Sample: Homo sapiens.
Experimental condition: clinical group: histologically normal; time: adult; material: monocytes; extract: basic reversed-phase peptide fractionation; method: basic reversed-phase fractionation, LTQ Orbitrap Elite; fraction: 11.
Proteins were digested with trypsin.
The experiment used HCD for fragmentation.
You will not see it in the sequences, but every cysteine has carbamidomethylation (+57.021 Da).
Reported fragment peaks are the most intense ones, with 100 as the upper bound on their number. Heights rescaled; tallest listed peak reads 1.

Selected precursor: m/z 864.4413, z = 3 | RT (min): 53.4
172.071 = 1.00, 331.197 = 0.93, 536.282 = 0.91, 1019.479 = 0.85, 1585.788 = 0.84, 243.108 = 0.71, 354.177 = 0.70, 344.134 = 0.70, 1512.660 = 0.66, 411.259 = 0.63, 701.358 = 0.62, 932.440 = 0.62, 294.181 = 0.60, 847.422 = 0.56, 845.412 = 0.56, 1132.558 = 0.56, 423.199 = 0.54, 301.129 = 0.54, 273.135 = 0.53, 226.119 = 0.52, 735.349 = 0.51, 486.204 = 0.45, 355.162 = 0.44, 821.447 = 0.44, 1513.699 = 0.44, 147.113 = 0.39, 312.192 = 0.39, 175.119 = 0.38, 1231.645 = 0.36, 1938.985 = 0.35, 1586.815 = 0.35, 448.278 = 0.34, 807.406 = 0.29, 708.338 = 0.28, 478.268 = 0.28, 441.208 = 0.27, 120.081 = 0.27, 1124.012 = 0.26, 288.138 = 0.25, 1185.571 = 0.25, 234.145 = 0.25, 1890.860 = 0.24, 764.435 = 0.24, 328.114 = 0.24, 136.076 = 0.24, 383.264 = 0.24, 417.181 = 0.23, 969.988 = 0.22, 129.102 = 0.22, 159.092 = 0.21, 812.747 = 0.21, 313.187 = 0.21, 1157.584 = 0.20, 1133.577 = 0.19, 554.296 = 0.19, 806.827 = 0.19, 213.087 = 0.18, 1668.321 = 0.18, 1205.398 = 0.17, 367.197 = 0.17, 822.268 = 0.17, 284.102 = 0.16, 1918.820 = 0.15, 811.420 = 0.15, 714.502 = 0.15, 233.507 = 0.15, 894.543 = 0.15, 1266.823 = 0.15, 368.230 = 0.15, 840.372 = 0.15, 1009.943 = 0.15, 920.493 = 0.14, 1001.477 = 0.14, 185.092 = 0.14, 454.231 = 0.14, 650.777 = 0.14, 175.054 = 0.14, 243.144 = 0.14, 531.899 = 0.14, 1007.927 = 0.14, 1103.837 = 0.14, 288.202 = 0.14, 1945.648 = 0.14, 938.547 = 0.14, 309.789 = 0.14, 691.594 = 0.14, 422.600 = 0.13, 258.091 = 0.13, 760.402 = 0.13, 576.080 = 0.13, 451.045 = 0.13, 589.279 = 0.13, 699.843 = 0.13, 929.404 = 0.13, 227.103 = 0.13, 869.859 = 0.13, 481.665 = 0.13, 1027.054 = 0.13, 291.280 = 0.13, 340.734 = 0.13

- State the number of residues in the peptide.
  It has 26 residues.

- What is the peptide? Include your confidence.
  1. (carb)-GAAPTLVPQQPEQVLSSGSPAASEAR (0.99)

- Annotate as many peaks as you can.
    172.071 b2
  175.119 y1
  243.108 b3
  294.181 internal-PTL-H2O
  312.192 internal-PTL
  354.177 internal-PQQ
  355.162 internal-QPE
  411.259 internal-PTLV
  423.199 b5-H2O
  441.208 b5
  454.231 internal-PEQV
  536.282 b6-H2O
  554.296 b6
  701.358 y7
  845.412 y9
  932.440 y10
  969.988 y19++
  1001.477 y11-H2O
  1019.479 y11
  1132.558 y12
  1231.645 y13
  1585.788 y16
  1938.985 y19